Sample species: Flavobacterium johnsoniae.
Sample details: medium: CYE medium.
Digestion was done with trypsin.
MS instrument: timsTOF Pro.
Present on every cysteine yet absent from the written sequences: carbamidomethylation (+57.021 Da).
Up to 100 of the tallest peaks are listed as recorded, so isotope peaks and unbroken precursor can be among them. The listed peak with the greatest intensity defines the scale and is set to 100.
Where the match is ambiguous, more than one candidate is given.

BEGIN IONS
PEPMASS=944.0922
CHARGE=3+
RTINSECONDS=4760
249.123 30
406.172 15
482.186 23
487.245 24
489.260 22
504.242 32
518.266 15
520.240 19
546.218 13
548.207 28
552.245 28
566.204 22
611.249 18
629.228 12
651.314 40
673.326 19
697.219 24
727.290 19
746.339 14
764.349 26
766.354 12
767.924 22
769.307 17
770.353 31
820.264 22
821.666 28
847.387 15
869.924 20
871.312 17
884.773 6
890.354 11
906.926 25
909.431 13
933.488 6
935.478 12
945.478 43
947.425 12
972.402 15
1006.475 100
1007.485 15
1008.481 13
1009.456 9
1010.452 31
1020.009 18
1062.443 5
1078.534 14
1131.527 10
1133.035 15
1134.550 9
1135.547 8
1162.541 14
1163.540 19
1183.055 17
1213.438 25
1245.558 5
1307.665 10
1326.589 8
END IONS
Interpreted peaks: [(487.245, "y5"), (909.431, "y9"), (1006.475, "y10"), (1134.550, "y12"), (1133.035, "y21++"), (566.204, "b5"), (764.349, "b7"), (770.353, "y15-H2O++"), (548.207, "b5-H2O"), (746.339, "b7-H2O"), (847.387, "b8-H2O"), (1010.452, "b9-H2O"), (520.240, "int(PTSAY)"), (1007.485, "y10 M+1"), (1008.481, "y10 M+2"), (1135.547, "y12 M+1")]
Sequence: SDTFDVVTYNMEFFGAPTSAYGPADK (weak)
Neutral mass: 2829.255 Da